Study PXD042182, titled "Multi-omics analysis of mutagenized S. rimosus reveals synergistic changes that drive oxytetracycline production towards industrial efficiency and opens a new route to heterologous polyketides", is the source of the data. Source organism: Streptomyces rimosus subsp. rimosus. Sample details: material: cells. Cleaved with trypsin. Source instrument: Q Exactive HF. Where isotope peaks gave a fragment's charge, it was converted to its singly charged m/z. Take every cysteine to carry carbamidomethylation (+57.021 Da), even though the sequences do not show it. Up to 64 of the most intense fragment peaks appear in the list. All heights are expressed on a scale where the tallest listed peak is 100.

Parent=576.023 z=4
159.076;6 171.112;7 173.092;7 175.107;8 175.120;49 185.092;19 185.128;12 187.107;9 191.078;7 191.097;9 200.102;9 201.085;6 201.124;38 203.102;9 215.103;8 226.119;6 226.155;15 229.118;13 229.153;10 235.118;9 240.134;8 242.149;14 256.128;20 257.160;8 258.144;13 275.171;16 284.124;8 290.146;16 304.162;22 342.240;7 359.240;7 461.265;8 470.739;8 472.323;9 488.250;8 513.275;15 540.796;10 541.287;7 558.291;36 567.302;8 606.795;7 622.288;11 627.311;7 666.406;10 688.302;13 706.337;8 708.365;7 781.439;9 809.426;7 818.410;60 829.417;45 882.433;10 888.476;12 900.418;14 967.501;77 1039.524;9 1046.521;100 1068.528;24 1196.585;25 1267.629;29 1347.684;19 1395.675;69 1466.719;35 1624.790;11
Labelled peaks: 1395.675 is y14; 175.120 is y1; 1466.719 is y15; 1267.629 is y12; 1196.585 is y11; 1068.528 is y9; 304.162 is y2; 256.128 is b3-18; 185.092 is b2-18; 1624.790 is y17; 203.102 is b2; 200.102 is int AAG; 175.107 is a2; 627.311 is y5; 226.119 is int GAP
Putative peptide: TTAAGAGM[Oxidation]GTAGAAGAPGMRPPEER, probability 85%; alternatively TTAAGAGMGTAGAAGAPGM[Oxidation]RPPEER, probability 5%
These differ only in where the modification sits.
Theoretical neutral mass: 2300.0638 Da
Explained intensity: 30%
Cleavages seen: 10 of 24
Observed mass: 2300.063 Da
Stretches of unproven order: A3-M8, G9-T10, G12-A13, G15-A16, P17-R20, P21-E23